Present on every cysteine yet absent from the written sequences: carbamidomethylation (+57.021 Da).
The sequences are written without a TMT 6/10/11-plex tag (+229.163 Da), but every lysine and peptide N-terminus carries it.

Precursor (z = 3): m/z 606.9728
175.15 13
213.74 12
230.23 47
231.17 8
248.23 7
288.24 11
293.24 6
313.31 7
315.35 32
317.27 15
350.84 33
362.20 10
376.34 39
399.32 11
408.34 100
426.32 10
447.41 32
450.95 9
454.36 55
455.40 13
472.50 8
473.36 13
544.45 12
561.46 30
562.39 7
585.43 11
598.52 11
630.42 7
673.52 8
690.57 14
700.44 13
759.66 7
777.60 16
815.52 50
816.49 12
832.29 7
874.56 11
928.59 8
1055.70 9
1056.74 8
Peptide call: SHMDDLNSENAK - high, 99%
Modified residues: only the fixed ones
Chemical formula: C69[13C]8H125N19[15N]2O27S
Calculated monoisotopic mass: 1817.8984 Da
Explained intensity: 69%
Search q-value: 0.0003
Source protein: Golgin subfamily B member 1 (GOLGB1, Q14789)
Location: 2517-2528
Organism: Homo sapiens
Residues whose order the peaks leave open: none
Fragment matches:
376.34	y1
447.41	y2
561.46	y3
690.57	y4
777.60	y5
317.27	b1
454.36	b2
585.43	b3
293.24	b3²⁺
700.44	b4
350.84	b4²⁺
815.52	b5
408.34	b5²⁺
928.59	b6
544.45	y3-NH3
673.52	y4-NH3
759.66	y5-H2O
874.56	y6-NH3
426.32	a2
455.40	b2 isotope
562.39	y3 isotope
816.49	b5 isotope

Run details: Sample species: Homo sapiens. Digestion: trypsin. Fragmentation: HCD; instrument: Orbitrap Fusion. Expect fragment mass errors of up to 0.5 m/z.